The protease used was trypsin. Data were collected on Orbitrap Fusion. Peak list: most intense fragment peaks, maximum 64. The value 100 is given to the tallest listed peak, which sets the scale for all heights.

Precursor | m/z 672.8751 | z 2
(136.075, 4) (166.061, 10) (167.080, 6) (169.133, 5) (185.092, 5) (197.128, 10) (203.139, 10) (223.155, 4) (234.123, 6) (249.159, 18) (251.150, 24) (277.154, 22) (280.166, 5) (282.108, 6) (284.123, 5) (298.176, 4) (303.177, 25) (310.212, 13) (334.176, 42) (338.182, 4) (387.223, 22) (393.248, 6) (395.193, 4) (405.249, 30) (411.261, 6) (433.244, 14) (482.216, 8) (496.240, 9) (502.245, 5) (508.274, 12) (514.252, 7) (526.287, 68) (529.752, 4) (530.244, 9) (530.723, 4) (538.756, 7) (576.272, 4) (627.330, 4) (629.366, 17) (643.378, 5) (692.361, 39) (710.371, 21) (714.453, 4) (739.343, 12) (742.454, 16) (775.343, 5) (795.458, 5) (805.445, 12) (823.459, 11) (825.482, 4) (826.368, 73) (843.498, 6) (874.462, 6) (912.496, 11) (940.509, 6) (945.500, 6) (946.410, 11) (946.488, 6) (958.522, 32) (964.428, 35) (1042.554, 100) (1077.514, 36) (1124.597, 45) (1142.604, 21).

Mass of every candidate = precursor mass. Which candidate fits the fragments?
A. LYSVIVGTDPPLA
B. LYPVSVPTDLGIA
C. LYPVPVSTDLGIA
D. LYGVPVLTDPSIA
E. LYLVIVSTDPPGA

D, sequence LYGVPVLTDPSIA.

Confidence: 99%
Ions assigned:
y2 203.139
y4 387.223
y5 502.245
y9 912.496
b2 277.154
b3 334.176
b4 433.244
b6 629.366
b7 742.454
b8 843.498
b9 958.522
b11 1142.604
b8-H2O 825.482
b9-H2O 940.509
b11-H2O 1124.597
a2 249.159
a4 405.249
a7 714.453
internal PSI-H2O 280.166
internal PSI 298.176
internal PVL 310.212
internal PVLT 411.261
internal PVLTD 526.287
imm(Y) 136.075